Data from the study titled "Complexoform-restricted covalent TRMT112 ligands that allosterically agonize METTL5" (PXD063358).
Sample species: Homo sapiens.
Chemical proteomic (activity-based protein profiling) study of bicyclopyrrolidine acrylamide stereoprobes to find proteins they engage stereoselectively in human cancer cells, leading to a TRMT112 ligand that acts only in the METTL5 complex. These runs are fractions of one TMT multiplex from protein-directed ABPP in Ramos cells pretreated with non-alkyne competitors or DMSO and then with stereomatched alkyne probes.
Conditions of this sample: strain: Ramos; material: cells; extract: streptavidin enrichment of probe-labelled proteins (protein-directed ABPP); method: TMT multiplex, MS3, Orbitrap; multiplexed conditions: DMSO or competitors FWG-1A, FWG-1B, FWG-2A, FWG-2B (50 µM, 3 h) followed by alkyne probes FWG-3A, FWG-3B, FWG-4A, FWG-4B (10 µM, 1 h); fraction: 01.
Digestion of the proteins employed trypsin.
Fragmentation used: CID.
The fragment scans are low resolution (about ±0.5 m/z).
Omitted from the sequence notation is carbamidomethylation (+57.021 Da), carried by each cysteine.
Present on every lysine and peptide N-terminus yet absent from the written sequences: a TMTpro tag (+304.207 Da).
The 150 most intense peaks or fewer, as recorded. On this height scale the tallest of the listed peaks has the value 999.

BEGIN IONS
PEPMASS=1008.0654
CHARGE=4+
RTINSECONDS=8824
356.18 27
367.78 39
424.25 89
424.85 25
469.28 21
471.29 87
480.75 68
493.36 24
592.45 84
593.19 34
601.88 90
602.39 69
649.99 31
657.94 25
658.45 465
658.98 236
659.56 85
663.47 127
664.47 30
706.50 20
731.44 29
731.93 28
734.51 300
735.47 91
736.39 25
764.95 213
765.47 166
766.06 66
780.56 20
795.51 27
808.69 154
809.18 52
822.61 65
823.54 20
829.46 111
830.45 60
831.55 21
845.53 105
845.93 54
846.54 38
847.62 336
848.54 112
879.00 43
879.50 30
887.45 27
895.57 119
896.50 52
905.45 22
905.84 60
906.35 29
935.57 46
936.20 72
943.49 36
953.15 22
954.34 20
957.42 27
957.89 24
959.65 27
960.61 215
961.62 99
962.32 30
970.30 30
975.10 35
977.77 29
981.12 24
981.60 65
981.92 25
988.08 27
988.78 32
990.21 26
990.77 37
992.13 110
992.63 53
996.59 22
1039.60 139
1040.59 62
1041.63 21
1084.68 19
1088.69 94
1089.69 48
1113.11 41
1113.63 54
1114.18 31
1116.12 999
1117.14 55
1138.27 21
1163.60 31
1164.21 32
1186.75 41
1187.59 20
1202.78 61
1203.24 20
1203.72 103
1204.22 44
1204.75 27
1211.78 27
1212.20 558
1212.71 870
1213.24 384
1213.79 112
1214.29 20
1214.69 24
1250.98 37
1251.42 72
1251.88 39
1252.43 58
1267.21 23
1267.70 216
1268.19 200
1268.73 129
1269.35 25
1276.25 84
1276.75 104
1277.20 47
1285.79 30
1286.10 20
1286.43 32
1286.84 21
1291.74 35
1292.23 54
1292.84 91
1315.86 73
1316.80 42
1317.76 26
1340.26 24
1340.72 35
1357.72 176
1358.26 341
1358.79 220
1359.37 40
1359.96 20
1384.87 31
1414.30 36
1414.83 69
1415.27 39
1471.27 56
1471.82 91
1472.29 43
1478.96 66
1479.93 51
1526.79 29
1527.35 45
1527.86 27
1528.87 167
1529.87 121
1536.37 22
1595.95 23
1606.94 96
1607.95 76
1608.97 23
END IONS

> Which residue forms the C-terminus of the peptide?
Arginine (R).

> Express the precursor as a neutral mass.
Multiplying (m/z − 1.00728) by 4 gives a neutral mass of 4028.232 Da.

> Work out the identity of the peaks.
- 829.46: y6
- 1039.60: y8 +PL
- 1528.87: y10 +GK
- 764.95: y10++
- 992.13: y14++
- 1212.20: y19++
- 808.69: y19+++
- 1276.25: y20++ +Q
- 1357.72: y21++ +Y
- 1414.30: y22++ +L
- 493.36: b2 +ST
- 592.45: b3 +V
- 663.47: b4 +A
- 734.51: b5 +A
- 847.62: b6 +L
- 1088.69: b8 +LQ
- 1202.78: b9 +N
- 601.88: b9++
- 1315.86: b10 +L
- 658.45: b10++
- 1478.96: b11 +Y
- 1606.94: b12 +Q
- 424.25: y3-NH3
- 664.47: b4 iso1
- 735.47: b5 iso1
- 830.45: y6 iso1
- 848.54: b6 iso1
- 1040.59: y8 iso1
- 1089.69: b8 iso1
- 1316.80: b10 iso1
- 1479.93: b11 iso1
- 1529.87: y10 iso1
- 1607.95: b12 iso1

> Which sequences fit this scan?
1) STVAALLQNLYQPTGGQLLLDGKPLPQYEHR - 99%

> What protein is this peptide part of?
Antigen peptide transporter 1 (TAP1, Q03518), residues 545 to 575.

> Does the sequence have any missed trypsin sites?
The peptide contains none.

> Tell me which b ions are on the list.
b2, b3, b4, b5, b6, b8, b9, b10, b11 and b12.

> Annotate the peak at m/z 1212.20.
At m/z 1212.20 the ion is y19++, which denotes the last 19 residues (PTGGQLLLDGKPLPQYEHR), charge 2+.